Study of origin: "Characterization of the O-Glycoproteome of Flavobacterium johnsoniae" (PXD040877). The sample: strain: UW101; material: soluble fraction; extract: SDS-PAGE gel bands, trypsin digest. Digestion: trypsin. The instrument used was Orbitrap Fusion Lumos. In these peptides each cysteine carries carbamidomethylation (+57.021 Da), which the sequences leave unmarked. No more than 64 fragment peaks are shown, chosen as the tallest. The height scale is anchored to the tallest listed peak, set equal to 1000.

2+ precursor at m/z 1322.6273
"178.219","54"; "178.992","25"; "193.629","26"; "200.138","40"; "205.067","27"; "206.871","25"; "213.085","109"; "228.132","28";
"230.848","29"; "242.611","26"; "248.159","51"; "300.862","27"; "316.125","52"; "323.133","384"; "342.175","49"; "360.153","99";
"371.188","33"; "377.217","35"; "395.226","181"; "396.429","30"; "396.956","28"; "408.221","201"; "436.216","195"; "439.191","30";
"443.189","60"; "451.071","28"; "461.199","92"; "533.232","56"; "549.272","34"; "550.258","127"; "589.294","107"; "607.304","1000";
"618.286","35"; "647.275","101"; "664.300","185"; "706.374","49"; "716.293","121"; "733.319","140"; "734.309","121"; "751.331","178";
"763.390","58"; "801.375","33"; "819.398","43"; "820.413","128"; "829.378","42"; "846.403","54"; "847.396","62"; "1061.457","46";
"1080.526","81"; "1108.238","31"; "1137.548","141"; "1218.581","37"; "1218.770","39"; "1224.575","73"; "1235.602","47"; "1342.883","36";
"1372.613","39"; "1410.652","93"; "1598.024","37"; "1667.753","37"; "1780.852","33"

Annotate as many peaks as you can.
248.159,y2
395.226,y3
607.304,y5
706.374,y6
763.390,y7
820.413,y8
1080.526,y10
1137.548,y11
1224.575,y12
1410.652,y13
1667.753,y15
1780.852,y16
1218.581,y22++
323.133,b3
436.216,b4
550.258,b5
664.300,b6
751.331,b7
377.217,y3-H2O
589.294,y5-H2O
533.232,b5-NH3
647.275,b6-NH3
733.319,b7-H2O
734.309,b7-NH3
846.403,b8-H2O
847.396,b8-NH3
408.221,a4
200.138,NL-CO internal
213.085,PD internal
228.132,NL internal
316.125,EW internal
342.175,NLN internal
360.153,PDF internal
371.188,LQE internal
461.199,PDFT internal

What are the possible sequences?
- [-17.0265]-QPNLNNSLLQEWSGPYGGVPDFTK (confidence 0.99)

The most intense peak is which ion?
The annotation at m/z 607.304 is y5, which stands for the last 5 residues (PDFTK), charge 1+.

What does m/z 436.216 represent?
The signal at m/z 436.216 corresponds to b4, namely the first 4 residues (QPNL), charge 1+.

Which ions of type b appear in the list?
b3, b4, b5, b6 and b7.

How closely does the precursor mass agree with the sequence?
The theoretical m/z is 1322.6375, which gives an error of -7.7 ppm.